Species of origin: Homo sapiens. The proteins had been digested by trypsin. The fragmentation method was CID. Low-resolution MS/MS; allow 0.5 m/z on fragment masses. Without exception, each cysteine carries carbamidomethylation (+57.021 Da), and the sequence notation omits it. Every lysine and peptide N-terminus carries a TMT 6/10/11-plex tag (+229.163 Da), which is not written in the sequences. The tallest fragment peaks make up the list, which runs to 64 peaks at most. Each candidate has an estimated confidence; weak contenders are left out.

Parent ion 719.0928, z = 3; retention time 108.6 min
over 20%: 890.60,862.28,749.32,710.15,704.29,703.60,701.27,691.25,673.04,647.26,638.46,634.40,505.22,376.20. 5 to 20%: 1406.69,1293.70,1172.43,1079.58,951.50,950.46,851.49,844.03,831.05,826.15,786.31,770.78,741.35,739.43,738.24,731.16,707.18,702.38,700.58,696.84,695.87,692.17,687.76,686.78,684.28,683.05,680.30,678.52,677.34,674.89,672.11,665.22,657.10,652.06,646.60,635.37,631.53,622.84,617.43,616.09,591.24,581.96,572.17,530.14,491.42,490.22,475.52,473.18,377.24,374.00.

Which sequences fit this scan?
{"PGAGLLLVETLLDEEK": "confident, 99%"}

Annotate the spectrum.
- b11-H2O^2+, 638.46
- y1, 376.20
- y4, 749.32
- y2, 505.22
- b12^2+, 704.29
- y5, 862.28
- b11^2+, 647.26
- y3, 634.40
- b15^2+, 890.60
- b10-H2O^2+, 581.96
- b8, 950.46
- y1 isotope, 377.24
- b9, 1079.58
- b7, 851.49
- b10^2+, 591.24
- b14^2+, 826.15
- b11, 1293.70
- b8 isotope, 951.50
- y3 isotope, 635.37
- b12, 1406.69

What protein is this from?
Probable bifunctional dTTP/UTP pyrophosphatase/methyltransferase protein (ASMTL, O95671), residues 548 to 563.

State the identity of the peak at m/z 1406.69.
m/z 1406.69 is due to b12, that is, the first 12 residues (PGAGLLLVETLL), charge 1+.